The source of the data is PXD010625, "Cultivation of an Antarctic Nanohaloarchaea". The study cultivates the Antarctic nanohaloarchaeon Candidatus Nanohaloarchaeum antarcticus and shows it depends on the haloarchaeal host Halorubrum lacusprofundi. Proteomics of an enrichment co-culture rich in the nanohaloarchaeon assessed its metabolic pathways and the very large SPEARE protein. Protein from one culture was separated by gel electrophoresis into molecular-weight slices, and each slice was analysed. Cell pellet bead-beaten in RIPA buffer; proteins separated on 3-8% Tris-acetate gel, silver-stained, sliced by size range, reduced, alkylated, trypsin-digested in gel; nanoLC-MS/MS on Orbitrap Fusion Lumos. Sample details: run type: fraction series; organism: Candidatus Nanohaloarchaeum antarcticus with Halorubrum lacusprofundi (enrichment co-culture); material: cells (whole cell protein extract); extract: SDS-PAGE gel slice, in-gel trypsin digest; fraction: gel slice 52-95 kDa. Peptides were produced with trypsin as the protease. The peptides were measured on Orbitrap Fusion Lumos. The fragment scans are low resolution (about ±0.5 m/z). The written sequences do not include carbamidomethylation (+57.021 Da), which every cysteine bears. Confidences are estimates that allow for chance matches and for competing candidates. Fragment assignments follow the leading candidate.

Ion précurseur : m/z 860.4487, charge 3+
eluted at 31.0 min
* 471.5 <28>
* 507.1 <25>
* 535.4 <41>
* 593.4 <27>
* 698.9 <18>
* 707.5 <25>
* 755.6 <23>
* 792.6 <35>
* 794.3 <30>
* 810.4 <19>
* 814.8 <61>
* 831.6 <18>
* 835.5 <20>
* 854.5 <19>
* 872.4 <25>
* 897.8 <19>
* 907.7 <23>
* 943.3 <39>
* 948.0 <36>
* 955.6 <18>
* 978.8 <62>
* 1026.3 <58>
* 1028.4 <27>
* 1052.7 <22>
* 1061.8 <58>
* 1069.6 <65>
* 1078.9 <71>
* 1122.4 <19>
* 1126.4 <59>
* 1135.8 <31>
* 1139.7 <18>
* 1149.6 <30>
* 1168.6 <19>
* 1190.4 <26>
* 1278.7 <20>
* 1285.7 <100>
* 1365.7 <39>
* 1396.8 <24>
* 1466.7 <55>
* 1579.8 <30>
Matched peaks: 593.4 [y5] | 707.5 [y6] | 835.5 [y7] | 1149.6 [y10] | 1278.7 [y11] | 1365.7 [y12] | 1466.7 [y13] | 1579.8 [y14] | 897.8 [y16 2+] | 948.0 [y17 2+] | 1026.3 [y19 2+] | 1061.8 [y20 2+] | 1126.4 [y21 2+] | 1190.4 [y22 2+] | 831.6 [y23 3+] | 1052.7 [y20-H2O 2+] | 854.5 [precursor-H2O 3+]
Best hit: SLKEAGVTTLLTSEANEKNPYASR (99%)
Modified residues: none; Calculated mass: 2578.3239 Da; Matched intensity: 41%; Bonds covered: 15 of 23; Observed mass: 2578.324 Da; Order not shown by the fragments: G6-V7, T9-L10, A15-E17, P20-R24